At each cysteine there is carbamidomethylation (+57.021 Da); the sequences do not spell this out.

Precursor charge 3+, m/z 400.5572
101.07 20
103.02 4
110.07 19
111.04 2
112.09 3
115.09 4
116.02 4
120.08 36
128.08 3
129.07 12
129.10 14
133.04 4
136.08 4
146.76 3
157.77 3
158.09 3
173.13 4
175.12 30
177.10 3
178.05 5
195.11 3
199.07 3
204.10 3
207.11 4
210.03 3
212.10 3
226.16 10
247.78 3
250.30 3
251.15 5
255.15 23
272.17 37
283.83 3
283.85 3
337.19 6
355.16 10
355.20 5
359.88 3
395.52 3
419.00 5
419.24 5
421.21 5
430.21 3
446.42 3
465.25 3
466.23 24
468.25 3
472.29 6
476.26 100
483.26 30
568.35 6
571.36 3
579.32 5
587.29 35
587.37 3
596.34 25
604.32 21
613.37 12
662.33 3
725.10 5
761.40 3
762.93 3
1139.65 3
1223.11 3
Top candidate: KPEQLQGFPR, 0.99
PTMs: none; Elemental formula: C54H86N16O15; Mass error: +3.3 ppm; Observed mass: 1198.650 Da; Order taken from the database: K1-P2
What each peak is:
175.12: y1
272.17: y2
419.24: y3
476.26: y4
604.32: y5
226.16: b2
355.20: b3
483.26: b4
596.34: b5
158.09: y1-NH3
255.15: y2-NH3
587.29: y5-NH3
337.19: b3-H2O
465.25: b4-H2O
466.23: b4-NH3
579.32: b5-NH3
568.35: a5
355.16: internal PEQ
430.21: internal QGFP
468.25: internal PEQL
101.07: imm(Q)
112.09: imm(R-NH3)
120.08: imm(F)

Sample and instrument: Sample origin: Homo sapiens. Sample conditions: strain: U2OS; material: cells; method: Q Exactive HF; fraction: F2. Ion dissociation was performed by HCD.